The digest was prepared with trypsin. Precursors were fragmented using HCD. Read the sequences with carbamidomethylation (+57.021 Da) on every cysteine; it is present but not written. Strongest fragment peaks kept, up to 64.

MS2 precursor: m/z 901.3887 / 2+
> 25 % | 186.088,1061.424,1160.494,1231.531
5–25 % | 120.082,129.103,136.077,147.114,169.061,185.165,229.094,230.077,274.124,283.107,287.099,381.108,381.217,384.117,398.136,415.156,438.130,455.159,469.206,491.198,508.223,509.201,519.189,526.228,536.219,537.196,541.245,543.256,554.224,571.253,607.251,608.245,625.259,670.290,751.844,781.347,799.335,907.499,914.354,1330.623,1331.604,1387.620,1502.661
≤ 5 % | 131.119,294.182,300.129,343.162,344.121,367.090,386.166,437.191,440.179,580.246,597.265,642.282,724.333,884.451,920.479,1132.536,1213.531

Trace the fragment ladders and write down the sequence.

Neutral precursor mass: 1800.763 Da, from m/z 901.3887 at charge 2+.

The y ladder begins at 19.018 (water plus a proton) and is read from the C-terminus:
y1 147.114: +128.096 = K
y2 294.182: +147.068 = F
y3 381.217: +87.035 = S
y4 541.245: +160.028 = C(+57.02)
y5 670.290: +129.045 = E
y6 799.335: +129.045 = E
y7 914.354: +115.019 = D
y8 1061.424: +147.070 = F
y9 1160.494: +99.070 = V
y10 1231.531: +71.037 = A
y ion 1387.620: +156.089 = a gap, perhaps R, or G + V
y ion 1502.661: +115.041 = D
End of the y ladder to MH+: 299.11 = unidentified residues

b series, read from the N-terminus, beginning at a proton (1.007):
b2 186.088: +185.081 = a gap, perhaps A + N, or G + Q
b3 300.129: +114.041 = N
b4 415.156: +115.027 = D
b ion 571.253: +156.097 = a gap, perhaps R, or G + V
b ion 642.282: +71.029 = A

Sequence with mass gaps: [gap 185.081]ND[gap 156.097]AVFDEECSFK.

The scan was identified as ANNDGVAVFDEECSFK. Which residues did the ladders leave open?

185.081: AN, 185.080 by calculation
156.097: GV, 156.090 by calculation
Peptide mass: 1800.762 Da (calculated).

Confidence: very high
Fragment matches: 120.082 = imm(F), 129.103 = y1-H2O, 147.114 = y1, 169.061 = b2-NH3, 186.088 = b2, 229.094 = NN internal, 230.077 = ND internal, 283.107 = b3-NH3, 287.099 = NDG internal, 294.182 = y2, 300.129 = b3, 343.162 = DGVA internal, 344.121 = NND internal, 381.217 = y3, 386.166 = NDGV internal, 398.136 = b4-NH3, 415.156 = b4, 455.159 = b5-NH3, 541.245 = y4, 543.256 = a6, 554.224 = b6-NH3, 571.253 = b6, 625.259 = b7-NH3, 642.282 = b7, 670.290 = y5, 724.333 = b8-NH3, 799.335 = y6, 914.354 = y7, 1061.424 = y8, 1160.494 = y9, 1213.531 = y10-H2O, 1231.531 = y10, 1330.623 = y11, 1387.620 = y12, 1502.661 = y13